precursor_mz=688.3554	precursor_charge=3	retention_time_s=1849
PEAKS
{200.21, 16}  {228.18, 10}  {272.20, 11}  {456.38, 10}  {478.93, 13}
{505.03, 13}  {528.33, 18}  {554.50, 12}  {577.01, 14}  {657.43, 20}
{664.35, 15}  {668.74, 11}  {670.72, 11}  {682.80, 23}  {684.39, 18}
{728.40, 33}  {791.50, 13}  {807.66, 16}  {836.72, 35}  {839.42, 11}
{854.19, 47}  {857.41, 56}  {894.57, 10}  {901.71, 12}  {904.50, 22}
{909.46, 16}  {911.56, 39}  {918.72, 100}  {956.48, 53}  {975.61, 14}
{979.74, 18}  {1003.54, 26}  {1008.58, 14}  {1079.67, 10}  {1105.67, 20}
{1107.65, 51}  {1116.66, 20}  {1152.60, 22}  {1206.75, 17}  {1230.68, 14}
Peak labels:
| m/z | ion |
|---|---|
| 918.72 | y(16)++ |
| 857.41 | y(7) |
| 956.48 | y(8) |
| 1107.65 | b(10) |
| 854.19 | y(15)++ |
| 911.56 | b(8) |
| 836.72 | b(15)++ |
| 728.40 | y(6) |
| 1152.60 | y(10) |
| 657.43 | y(5) |
| 528.33 | y(4) |
| 1206.75 | b(11) |
| 200.21 | a(2) |
| 577.01 | y(10)++ |
| 1008.58 | b(9) |
| 478.93 | y(8)++ |
| 505.03 | b(9)++ |
| 554.50 | b(10)++ |
| 901.71 | b(16)++ |
| 668.74 | b(12)++ |
| 839.42 | y(7)-H2O |
| 228.18 | b(2) |
| 894.57 | b(8)-NH3 |
| 456.38 | b(8)++ |
Best hit: NLEGIRIDPVVEAEHESR [99%]
Modifications: none
Elemental formula: C87H143N27O31
Calculated mass: 2062.0443 Da
Share of listed intensity explained: 70%
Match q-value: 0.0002
Precursor neutral mass: 2062.044 Da
Residues whose order the peaks leave open: N1-L2, G4-D8, S17-R18

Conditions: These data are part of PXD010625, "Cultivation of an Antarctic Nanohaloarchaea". Sample details: run type: fraction series; organism: Candidatus Nanohaloarchaeum antarcticus with Halorubrum lacusprofundi (enrichment co-culture); material: cells (whole cell protein extract); extract: SDS-PAGE gel slice, in-gel trypsin digest; fraction: gel slice below 52 kDa. Proteolytic enzyme: trypsin. Instrument: Orbitrap Fusion Lumos. Fragments were measured at unit resolution, so match them within 0.5 m/z.